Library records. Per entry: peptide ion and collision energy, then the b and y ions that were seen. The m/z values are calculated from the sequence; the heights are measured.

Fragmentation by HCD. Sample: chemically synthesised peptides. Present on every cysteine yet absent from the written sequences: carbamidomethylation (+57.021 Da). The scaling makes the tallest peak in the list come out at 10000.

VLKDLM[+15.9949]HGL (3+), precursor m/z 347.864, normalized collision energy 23
132.1019/700 y1;
189.1234/500 y2;
213.1598/200 b2;
326.1823/700 y3;
415.2155/4900 y7++;
456.2816/700 b4;
471.7575/10000 y8++;
473.2177/400 y4;
586.3018/400 y5;
701.3287/2900 y6;
829.4236/500 y7

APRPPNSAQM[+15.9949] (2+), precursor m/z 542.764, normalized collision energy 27
166.0532/8999 y1;
294.1118/2400 y2;
325.1983/3000 b3;
365.1489/500 y3;
396.2116/1400 b8++;
460.2408/2600 b9++;
507.2453/1100 y9++;
633.3467/1899 b6;
720.3787/1899 b7;
760.3294/2500 y7;
791.4158/9502 b8;
916.4305/800 y8;
919.4744/10000 b9

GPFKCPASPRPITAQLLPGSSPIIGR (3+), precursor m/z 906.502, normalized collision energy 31
155.0815/2400 b2;
175.1190/700 y1;
232.1404/200 y2;
302.1499/1700 b3;
345.2245/100 y3;
430.2449/1500 b4;
442.2534/1600 y9++;
555.3613/600 y5;
590.2755/2300 b5;
642.3933/200 y6;
687.3283/100 b6;
729.4254/300 y7;
740.8901/100 b14++;
758.3654/100 b7;
786.4468/1100 y8;
804.9194/1000 b15++;
845.3975/300 b8;
861.4614/1300 b16++;
883.4996/9302 y9;
918.0035/1300 b17++;
937.0545/800 y18++;
980.5706/400 y19++;
996.5837/1000 y10;
1016.0891/500 y20++;
1064.6155/10000 y21++;
1144.6309/5898 y22++;
1208.6783/900 y23++;
1282.2125/600 y24++;
1608.8315/100 b15;
1619.9479/200 y16;
1834.9996/200 b17

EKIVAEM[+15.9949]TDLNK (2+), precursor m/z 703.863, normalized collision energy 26
147.1128/1100 y1;
258.1448/3000 b2;
261.1557/1300 y2;
371.2289/6699 b3;
374.2398/900 y3;
470.2973/1500 b4;
541.3344/800 b5;
590.3144/1000 y5;
737.3498/700 y6;
866.3924/3799 y7;
937.4295/9800 y8;
1036.4979/10000 y9;
1149.5820/4600 y10

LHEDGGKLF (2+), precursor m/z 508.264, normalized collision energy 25
166.0863/1600 y1;
251.1503/9800 b2;
279.1703/2600 y2;
369.1825/2200 b7++;
380.1928/2300 b3;
407.2653/200 y3;
425.7245/7202 b8++;
451.7220/10000 y8++;
495.2198/1000 b4;
521.3082/1000 y5;
552.2413/300 b5;
609.2627/1400 b6;
636.3351/2000 y6;
737.3577/5200 b7;
765.3777/8999 y7;
850.4418/900 b8

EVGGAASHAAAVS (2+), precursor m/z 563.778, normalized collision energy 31
106.0499/3333 y1;
205.1183/3181 y2;
229.1183/4092 b2;
414.1983/606 b5;
426.2039/1970 b10++;
461.7225/2727 b11++;
642.3206/1061 y7;
713.3577/1515 y8;
780.3635/1061 b9;
841.4163/606 y10;
851.4006/2576 b10;
898.4377/8638 y11;
922.4377/10000 b11;
1021.5061/757 b12

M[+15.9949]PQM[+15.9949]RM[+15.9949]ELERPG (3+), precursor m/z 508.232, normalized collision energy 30
173.0921/1250 y2;
245.0954/1146 b2;
286.1635/312 y5++;
329.1932/1042 y3;
338.6489/417 b5++;
373.1540/938 b3;
412.1666/208 b6++;
424.2025/417 y7++;
458.2358/5938 y4;
476.6879/521 b7++;
571.3198/3333 y5;
575.7708/6147 y9++;
639.8001/5938 y10++;
688.3265/10000 y11++;
700.3624/1250 y6;
847.3978/417 y7

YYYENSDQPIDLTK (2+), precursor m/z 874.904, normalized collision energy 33
147.1128/1400 y1;
248.1605/3000 y2;
327.1339/9302 b2;
361.2445/2200 y3;
476.2715/4500 y4;
490.1973/1100 b3;
589.3555/600 y5;
619.2399/500 b4;
630.3093/100 y11++;
686.4083/10000 y6;
733.2828/100 b5;
814.4669/1400 y7;
929.4938/1700 y8;
935.3417/100 b7;
1016.5259/2500 y9;
1063.4004/200 b8;
1130.5688/4099 y10;
1259.6113/2400 y11;
1422.6747/2200 y12;
1585.7380/200 y13

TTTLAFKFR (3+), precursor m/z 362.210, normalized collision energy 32
175.1190/1600 y1;
203.1026/1600 b2;
299.1790/900 y4++;
322.1874/3000 y2;
334.6976/1300 y5++;
391.2396/900 y6++;
441.7634/500 y7++;
450.2823/3301 y3;
488.2715/100 b5;
492.2873/100 y8++;
597.3508/5000 y4;
668.3879/10000 y5;
781.4719/3000 y6;
882.5196/300 y7

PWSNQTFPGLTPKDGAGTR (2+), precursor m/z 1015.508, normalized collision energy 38
175.1190/900 y1;
276.1666/100 y2;
284.1393/3501 b2;
333.1881/200 y3;
371.1714/1000 b3;
461.2467/10000 y5;
485.2143/800 b4;
576.2736/700 y6;
585.3173/500 y12++;
613.2729/900 b5;
658.8515/100 y13++;
704.3686/200 y7;
714.3206/400 b6;
785.3884/200 b14++;
801.4213/3301 y8;
861.3890/100 b7;
902.4690/1200 y9;
1072.5746/1000 y11;
1169.6273/8101 y12;
1316.6957/1400 y13;
1417.7434/900 y14

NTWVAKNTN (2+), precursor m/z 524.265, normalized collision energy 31
133.0608/2046 y1;
216.0979/7046 b2;
234.1084/682 y2;
348.1514/795 y3;
402.1772/2954 b3;
416.7192/682 y7++;
458.2378/1477 b8++;
476.2463/3296 y4;
547.2834/10000 y5;
646.3519/8862 y6;
700.3777/909 b6;
814.4206/1364 b7;
832.4312/6021 y7;
915.4683/454 b8

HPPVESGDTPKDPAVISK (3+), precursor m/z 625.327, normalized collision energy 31
147.1128/6587 y1;
234.1448/7564 y2;
235.1190/10000 b2;
347.2289/2196 y3;
431.2401/1219 b4;
477.7846/4392 y9++;
528.3084/3172 y10++;
614.3872/4634 y6;
647.3148/1219 b6;
714.8413/2196 b14++;
722.3699/2683 y14++;
729.4141/2439 y7;
764.3755/4392 b15++;
819.3632/3172 b8;
820.4305/7564 y16++;
868.9569/8052 y17++;
920.4108/2927 b9;
954.5618/1464 y9

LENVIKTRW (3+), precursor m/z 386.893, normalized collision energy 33
205.0972/200 y1;
243.1339/900 b2;
295.6741/400 y4++;
352.2161/900 y5++;
357.1768/1100 b3;
361.1983/700 y2;
401.7503/900 y6++;
456.2453/300 b4;
458.7718/1600 y7++;
462.2459/4800 y3;
523.2931/2700 y8++;
590.3409/10000 y4;
703.4250/8901 y5;
802.4934/2000 y6;
916.5363/200 y7

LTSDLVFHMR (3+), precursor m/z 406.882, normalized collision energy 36
175.1190/3799 y1;
215.1390/700 b2;
222.1128/1100 y3++;
295.6470/900 y4++;
306.1594/2600 y2;
345.1812/400 y5++;
401.7233/200 y6++;
417.1980/400 b4;
443.2184/3999 y3;
590.2867/10000 y4;
689.3552/5400 y5;
802.4393/2100 y6;
917.4662/1500 y7;
1004.4982/500 y8